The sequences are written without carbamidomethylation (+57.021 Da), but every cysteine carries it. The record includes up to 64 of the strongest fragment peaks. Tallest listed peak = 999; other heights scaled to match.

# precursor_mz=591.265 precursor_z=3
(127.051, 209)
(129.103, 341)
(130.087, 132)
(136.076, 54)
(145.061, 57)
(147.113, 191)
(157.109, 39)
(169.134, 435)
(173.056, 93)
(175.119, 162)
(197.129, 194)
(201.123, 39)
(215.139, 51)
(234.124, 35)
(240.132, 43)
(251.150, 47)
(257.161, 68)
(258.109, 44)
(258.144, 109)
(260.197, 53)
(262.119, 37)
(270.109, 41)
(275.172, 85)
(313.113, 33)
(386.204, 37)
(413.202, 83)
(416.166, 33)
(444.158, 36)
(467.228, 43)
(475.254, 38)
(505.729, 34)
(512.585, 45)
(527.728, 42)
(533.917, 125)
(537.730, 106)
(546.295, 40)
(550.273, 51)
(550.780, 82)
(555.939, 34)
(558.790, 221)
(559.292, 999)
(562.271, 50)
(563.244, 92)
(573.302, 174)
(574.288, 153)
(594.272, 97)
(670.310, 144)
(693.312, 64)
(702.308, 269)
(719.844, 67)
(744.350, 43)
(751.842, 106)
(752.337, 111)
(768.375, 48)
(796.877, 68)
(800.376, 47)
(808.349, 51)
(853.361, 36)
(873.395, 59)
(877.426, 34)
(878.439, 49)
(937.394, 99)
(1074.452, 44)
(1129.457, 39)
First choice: GDPVTDLHEDM[Oxidation]AAEQK (prob. 99%)
PTMs: oxidation on M11; Formula: C72H114N20O30S; Calculated mass: 1770.7730 Da; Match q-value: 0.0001; Order not fixed by the main ion series: G1-D2, T5-D6, D10-M11, A13-E14
Fragment annotation: {"147.11": "y1", "275.17": "y2", "475.25": "y4", "546.30": "y5", "808.35": "y7", "937.39": "y8", "1074.45": "y9", "537.73": "y9^2", "594.27": "y10^2", "702.31": "y12^2", "751.84": "y13^2", "800.38": "y14^2", "533.92": "y14^3", "173.06": "b2", "270.11": "b3", "129.10": "y1-18", "130.09": "y1-17", "257.16": "y2-18", "258.14": "y2-17", "386.20": "y3-18", "744.35": "y7-64", "873.40": "y8-64", "505.73": "y9-64^2", "562.27": "y10-64^2", "670.31": "y12-64^2", "719.84": "y13-64^2", "768.38": "y14-64^2", "145.06": "a2", "413.20": "internal DPVT", "467.23": "internal TDLH", "752.34": "y13^2 M+1"}

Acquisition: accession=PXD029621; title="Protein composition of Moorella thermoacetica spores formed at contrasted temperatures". Sampled organism(s): Moorella thermoacetica ATCC 39073. Recorded for this sample: strain: ATCC 39073; material: spores; treatment: sporulation at 55 °C; medium: meat liver agar; extract: total spore protein extract. Protein digestion was performed with trypsin. The fragmentation method was HCD, and the measurements were made on Exactive Plus.